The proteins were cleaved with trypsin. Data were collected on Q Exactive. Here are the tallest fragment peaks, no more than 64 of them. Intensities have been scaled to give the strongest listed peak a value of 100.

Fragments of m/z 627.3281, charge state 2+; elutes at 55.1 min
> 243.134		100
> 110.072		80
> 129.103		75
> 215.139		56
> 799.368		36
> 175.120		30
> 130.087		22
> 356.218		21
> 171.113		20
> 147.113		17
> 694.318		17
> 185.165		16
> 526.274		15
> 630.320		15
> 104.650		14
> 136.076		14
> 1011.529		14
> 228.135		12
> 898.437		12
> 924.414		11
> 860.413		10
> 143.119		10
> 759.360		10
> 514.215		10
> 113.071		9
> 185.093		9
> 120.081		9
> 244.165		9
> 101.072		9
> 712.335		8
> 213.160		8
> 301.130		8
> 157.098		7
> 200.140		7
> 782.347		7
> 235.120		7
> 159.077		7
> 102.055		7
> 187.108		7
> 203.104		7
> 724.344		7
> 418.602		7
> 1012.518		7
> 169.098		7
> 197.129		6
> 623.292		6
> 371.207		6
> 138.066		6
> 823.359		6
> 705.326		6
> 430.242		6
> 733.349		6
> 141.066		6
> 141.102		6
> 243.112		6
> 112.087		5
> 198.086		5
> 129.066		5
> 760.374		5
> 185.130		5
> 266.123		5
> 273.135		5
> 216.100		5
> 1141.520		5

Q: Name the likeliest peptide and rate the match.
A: {"IELVSADHQNK": "99%"}

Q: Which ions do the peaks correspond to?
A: 243.134 (b2); 110.072 (imm H); 129.103 (y1-18); 215.139 (a2); 799.368 (y7); 130.087 (y1-17); 356.218 (b3); 147.113 (y1); 185.165 (internal-LV-28); 526.274 (y4); 1011.529 (y9); 898.437 (y8); 101.072 (imm Q); 712.335 (y6); 213.160 (internal-LV); 782.347 (y7-17); 159.077 (internal-SA); 102.055 (imm E); 187.108 (internal-VS); 169.098 (internal-VS-18); 623.292 (y5-18); 371.207 (y3-18); 141.066 (internal-SA-18); 266.123 (internal-HQ)
Probable co-eluting peptide: LGGTTEAEM[+15.9949]ATR/2 at m/z 626.80, with 171.113 (b2); 175.120 (y1); 228.135 (b3); 694.318 (y6); 823.359 (y7); 924.414 (y8)